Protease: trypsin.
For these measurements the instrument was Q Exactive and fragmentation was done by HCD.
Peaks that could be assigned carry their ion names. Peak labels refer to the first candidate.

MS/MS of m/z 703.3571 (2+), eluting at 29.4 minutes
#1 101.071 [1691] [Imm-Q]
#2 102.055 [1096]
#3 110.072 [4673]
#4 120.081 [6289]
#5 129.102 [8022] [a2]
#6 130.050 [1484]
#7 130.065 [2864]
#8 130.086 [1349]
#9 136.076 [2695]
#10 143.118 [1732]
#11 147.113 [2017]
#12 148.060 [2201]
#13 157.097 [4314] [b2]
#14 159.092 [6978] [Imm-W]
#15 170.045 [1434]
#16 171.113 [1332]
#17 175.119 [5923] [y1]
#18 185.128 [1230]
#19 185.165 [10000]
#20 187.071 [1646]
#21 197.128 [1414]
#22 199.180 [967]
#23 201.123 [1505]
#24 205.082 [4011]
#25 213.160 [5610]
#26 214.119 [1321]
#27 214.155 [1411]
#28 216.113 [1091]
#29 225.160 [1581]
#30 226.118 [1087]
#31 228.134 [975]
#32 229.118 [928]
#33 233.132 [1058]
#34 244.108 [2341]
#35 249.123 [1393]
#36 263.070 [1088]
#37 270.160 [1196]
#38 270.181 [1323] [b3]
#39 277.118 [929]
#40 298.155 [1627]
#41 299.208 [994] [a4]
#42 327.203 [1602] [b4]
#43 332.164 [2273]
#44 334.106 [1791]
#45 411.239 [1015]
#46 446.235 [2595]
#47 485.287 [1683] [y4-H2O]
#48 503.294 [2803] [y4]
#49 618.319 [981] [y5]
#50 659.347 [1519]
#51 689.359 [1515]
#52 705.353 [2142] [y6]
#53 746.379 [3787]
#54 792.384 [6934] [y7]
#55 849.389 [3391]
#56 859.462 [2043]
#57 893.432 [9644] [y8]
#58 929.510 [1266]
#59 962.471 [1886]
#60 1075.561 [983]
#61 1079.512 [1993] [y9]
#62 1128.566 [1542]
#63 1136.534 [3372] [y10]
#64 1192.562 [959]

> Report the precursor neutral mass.
Neutral mass: 1404.700 Da; formula: (m/z − 1.00728) × 2.

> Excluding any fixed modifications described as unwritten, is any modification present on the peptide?
No modifications to list.

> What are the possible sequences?
GVLGWTSSDQTVR - high, 99%
Probable second peptide in the scan: VIADM(ox)LSNVGVDR (2+), giving b2 (213.160), y4 (446.235), b6 (659.347), b7 (746.379), y8 (859.462), y11 (1192.562)